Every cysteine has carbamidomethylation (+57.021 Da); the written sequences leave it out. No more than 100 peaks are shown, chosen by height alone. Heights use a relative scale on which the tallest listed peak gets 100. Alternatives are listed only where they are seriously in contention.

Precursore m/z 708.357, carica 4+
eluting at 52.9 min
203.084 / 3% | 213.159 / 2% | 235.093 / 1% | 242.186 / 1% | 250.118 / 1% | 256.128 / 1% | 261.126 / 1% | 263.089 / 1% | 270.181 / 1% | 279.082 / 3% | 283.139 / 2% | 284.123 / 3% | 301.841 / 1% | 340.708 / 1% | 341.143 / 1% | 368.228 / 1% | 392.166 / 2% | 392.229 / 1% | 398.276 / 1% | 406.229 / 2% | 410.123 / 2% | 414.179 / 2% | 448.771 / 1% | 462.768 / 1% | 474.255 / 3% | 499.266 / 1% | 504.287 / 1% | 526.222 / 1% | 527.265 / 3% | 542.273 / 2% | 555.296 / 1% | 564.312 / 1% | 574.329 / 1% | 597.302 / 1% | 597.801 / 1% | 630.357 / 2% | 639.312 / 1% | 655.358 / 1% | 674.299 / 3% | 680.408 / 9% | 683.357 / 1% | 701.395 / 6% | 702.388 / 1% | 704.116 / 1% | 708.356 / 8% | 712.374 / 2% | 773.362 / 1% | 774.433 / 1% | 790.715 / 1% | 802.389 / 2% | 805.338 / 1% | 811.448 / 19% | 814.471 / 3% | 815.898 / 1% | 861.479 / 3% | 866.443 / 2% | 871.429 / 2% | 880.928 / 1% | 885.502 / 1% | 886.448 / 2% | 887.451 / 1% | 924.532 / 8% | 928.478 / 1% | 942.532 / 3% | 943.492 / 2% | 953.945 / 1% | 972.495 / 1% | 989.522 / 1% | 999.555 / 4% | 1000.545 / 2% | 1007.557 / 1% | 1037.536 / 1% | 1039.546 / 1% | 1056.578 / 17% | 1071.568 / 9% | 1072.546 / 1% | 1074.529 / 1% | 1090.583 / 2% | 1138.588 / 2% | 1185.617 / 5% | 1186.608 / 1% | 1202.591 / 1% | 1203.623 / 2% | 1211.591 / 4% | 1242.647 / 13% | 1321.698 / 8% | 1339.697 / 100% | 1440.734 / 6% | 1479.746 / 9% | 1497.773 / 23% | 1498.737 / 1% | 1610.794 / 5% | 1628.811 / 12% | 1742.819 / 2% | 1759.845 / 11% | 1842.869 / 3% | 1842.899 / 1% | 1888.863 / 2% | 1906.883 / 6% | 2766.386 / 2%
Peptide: VGLKPGQMIM(ox)MMGTPGEGGGAIARPTEK, confident
Modifications: oxidation on M10 | Chemical formula: C119H204N34O37S4 | Explained intensity: 83% | Bond coverage: 20 of 27 | Source protein: Ubiquitin carboxyl-terminal hydrolase (SMACR_06800, A0A8S8ZPZ3) | Taxon: Sordaria macrospora | Measured neutral mass: 2829.399 Da | Residues the ladder does not order: V1-L3, P5-Q7, P25-K28
Annotation: y4 (474.255); y5 (630.357); y6 (701.395); y7 (814.471); y8 (885.502); y9 (942.532); y10 (999.555); y11 (1056.578); y12 (1185.617); y13 (1242.647); y14 (1339.697); y15 (1440.734); y16 (1497.773); y17 (1628.811); y18 (1759.845); y19 (1906.883); y19^2 (953.945); b3 (270.181); b4 (398.276); b7 (680.408); b7^2 (340.708); b8 (811.448); b8^2 (406.229); b9 (924.532); b9^2 (462.768); b10 (1071.568); b11 (1202.591); b19 (1888.863); y11-17 (1039.546); y14-18 (1321.698); y16-18 (1479.746); y17-18 (1610.794); y18-17 (1742.819); y18-18^2 (871.429); a3 (242.186); parent^4 (708.356); internal MM-28 (235.093); internal GTP (256.128); internal IM(ox) (261.126); internal MM (263.089); internal M(ox)M (279.082); internal PGQ (283.139); internal PGE (284.123); internal PGEG (341.143); internal MIM(ox) (392.166); internal M(ox)MM (410.123); internal PGQM (414.179); internal PGQMI (527.265); internal PGQMIM(ox) (674.299)

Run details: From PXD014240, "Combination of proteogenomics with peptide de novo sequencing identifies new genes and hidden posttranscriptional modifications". Organism(s): Sordaria macrospora. Recorded for this sample: strain: R19027 (wild type); genotype: wild type; genome: PRJNA391581; material: mycelium; time: 7 days; medium: BMM liquid medium; method: trypsin digestion, pH 8. The proteins were cleaved with trypsin.